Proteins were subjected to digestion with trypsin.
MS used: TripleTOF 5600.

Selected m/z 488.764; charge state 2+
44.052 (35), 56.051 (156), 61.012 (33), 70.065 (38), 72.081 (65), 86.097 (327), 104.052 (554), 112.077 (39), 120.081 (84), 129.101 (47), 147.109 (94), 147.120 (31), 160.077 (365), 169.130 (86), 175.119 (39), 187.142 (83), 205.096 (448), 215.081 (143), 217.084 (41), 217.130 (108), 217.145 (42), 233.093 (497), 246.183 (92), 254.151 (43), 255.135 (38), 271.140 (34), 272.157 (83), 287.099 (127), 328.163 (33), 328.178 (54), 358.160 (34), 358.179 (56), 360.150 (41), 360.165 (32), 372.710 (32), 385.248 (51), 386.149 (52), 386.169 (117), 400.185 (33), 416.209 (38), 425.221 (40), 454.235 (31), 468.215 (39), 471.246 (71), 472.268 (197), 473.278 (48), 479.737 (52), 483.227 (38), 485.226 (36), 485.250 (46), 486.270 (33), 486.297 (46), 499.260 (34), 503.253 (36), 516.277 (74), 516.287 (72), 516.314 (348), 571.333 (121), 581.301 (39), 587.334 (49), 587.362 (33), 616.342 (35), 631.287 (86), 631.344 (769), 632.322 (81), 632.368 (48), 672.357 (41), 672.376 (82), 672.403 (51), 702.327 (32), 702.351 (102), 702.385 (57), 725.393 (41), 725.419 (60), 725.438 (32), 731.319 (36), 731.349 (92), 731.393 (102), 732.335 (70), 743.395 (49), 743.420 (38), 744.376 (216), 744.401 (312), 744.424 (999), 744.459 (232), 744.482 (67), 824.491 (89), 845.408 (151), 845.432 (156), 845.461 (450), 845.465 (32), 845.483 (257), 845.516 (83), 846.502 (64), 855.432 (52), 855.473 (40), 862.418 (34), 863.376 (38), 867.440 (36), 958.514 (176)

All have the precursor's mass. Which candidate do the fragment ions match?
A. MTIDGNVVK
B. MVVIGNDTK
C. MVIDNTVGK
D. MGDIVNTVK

A, that is, MTIDGNVVK. b and y ions matched: 9 for A, 2 for B, 2 for C and 4 for D.

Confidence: confident
What each peak is:
- 72.081: imm. V
- 86.097: imm. L/I
- 104.052: imm. M
- 129.101: y1-H2O
- 147.109: y1
- 205.096: a2
- 215.081: b2-H2O
- 233.093: b2
- 246.183: y2
- 271.140: internal-GNV
- 287.099: internal-DGN
- 328.163: b3-H2O
- 372.710: y7 2+
- 386.169: internal-DGNV
- 400.185: internal-IDGN
- 479.737: prec-H2O 2+
- 516.314: y5
- 631.344: y6
- 731.349: b7
- 744.424: y7
- 845.465: y8